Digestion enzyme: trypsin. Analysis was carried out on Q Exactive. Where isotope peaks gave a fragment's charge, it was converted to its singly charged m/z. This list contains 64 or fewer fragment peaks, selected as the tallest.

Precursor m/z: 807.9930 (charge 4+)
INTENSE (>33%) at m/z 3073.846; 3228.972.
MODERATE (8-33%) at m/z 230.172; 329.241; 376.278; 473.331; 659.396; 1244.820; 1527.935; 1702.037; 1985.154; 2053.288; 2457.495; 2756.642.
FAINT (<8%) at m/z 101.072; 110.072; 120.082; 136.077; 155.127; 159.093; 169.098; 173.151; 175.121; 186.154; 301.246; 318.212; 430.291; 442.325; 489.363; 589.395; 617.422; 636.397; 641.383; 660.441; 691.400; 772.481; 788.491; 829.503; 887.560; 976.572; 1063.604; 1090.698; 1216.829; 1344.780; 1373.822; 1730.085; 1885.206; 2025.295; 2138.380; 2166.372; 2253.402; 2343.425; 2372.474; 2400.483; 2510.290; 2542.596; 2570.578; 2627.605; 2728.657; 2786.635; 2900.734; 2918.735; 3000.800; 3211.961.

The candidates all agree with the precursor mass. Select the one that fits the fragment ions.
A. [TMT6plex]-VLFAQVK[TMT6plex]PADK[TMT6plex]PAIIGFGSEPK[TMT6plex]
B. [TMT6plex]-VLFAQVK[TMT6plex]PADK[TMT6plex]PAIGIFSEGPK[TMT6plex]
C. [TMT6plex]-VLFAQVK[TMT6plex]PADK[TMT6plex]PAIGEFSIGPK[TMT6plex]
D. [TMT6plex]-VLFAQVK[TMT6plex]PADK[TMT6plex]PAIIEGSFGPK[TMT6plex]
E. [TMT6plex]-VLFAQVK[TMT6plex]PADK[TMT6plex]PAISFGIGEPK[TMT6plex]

E, sequence [TMT6plex]-VLFAQVK[TMT6plex]PADK[TMT6plex]PAISFGIGEPK[TMT6plex]. Matches among the b and y ions: 20 for A, 21 for B, 19 for C, 19 for D and 27 for E.

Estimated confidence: 99%
Ions assigned: 101.072 [Imm-Q], 120.082 [Imm-F], 169.098 [int(PA)], 230.172 [whole tag], 301.246 [a(1)], 329.241 [b(1)], 376.278 [y(1)], 442.325 [b(2)], 473.331 [y(2)], 589.395 [b(3)], 641.383 [y(4)-H2O], 659.396 [y(4)], 772.481 [y(5)], 788.491 [b(5)], 829.503 [y(6)], 887.560 [b(6)], 976.572 [y(7)], 1063.604 [y(8)], 1216.829 [a(7)], 1244.820 [b(7)], 1344.780 [y(11)], 1527.935 [b(10)], 1702.037 [y(12)], 1885.206 [b(11)], 1985.154 [y(15)], 2025.295 [a(13)], 2053.288 [b(13)], 2138.380 [a(14)], 2166.372 [b(14)], 2253.402 [b(15)], 2372.474 [a(16)], 2400.483 [b(16)], 2457.495 [b(17)], 2542.596 [a(18)], 2570.578 [b(18)], 2627.605 [b(19)], 2728.657 [a(20)], 2756.642 [b(20)], 2900.734 [y(21)], 3228.972 [parent]